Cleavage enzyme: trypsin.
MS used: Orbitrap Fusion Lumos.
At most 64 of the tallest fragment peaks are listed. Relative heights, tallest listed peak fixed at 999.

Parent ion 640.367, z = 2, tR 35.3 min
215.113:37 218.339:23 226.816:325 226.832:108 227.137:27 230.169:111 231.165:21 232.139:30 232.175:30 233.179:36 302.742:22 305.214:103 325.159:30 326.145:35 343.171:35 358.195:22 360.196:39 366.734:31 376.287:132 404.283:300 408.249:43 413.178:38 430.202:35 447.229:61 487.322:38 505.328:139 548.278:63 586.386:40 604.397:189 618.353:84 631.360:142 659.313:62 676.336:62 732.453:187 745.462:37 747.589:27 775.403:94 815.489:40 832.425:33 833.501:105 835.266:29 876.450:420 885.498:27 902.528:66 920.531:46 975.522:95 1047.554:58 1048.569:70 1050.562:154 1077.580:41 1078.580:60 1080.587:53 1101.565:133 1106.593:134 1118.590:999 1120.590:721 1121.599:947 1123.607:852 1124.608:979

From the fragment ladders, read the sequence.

A neutral mass of 1278.719 Da follows from the precursor at m/z 640.367 with charge 2+.

The y ions, taken from the C-terminus, build up from water plus a proton (19.018):
y2 232.139: +213.121 = a gap (could be G + R, or N + V, in either order)
y3 360.196: +128.057 = Q
y4 447.229: +87.033 = S
y5 548.278: +101.049 = T
y6 676.336: +128.058 = Q
y7 775.403: +99.067 = V
y8 876.450: +101.047 = T
The whole peptide (MH+) lies 403.28 above the last y ion, matching V with the terminal +304.21

Beginning at a proton (1.007), read the b ions from the N-terminus:
b1 404.283: +403.276 = V with the terminal +304.21
b2 505.328: +101.045 = T
b3 604.397: +99.069 = V
b4 732.453: +128.056 = Q
b5 833.501: +101.048 = T
b6 920.531: +87.030 = S
(MH+ - H2O) less the final b ion: 341.19 = a gap (residues unknown)

These steps get as far as [+304.2071]-VTVQTSQ[213.121], leaving the gaps open.

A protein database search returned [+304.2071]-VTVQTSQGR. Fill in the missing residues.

The gap of 213.121 is GR, calculated 213.123.
The peptide's calculated mass is 1278.722 Da.

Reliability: high
Fragment assignments:
m/z 232.139: y2 +GR
m/z 360.196: y3 +Q
m/z 447.229: y4 +S
m/z 548.278: y5 +T
m/z 676.336: y6 +Q
m/z 775.403: y7 +V
m/z 876.450: y8 +T
m/z 404.283: b1 +[+304.2071]-V
m/z 505.328: b2 +T
m/z 604.397: b3 +V
m/z 732.453: b4 +Q
m/z 833.501: b5 +T
m/z 920.531: b6 +S
m/z 215.113: y2-NH3
m/z 343.171: y3-NH3
m/z 430.202: y4-NH3
m/z 659.313: y6-NH3
m/z 487.322: b2-H2O
m/z 586.386: b3-H2O
m/z 815.489: b5-H2O
m/z 902.528: b6-H2O
m/z 376.287: a1
m/z 631.360: precursor-H2O²⁺
m/z 305.214: tag ion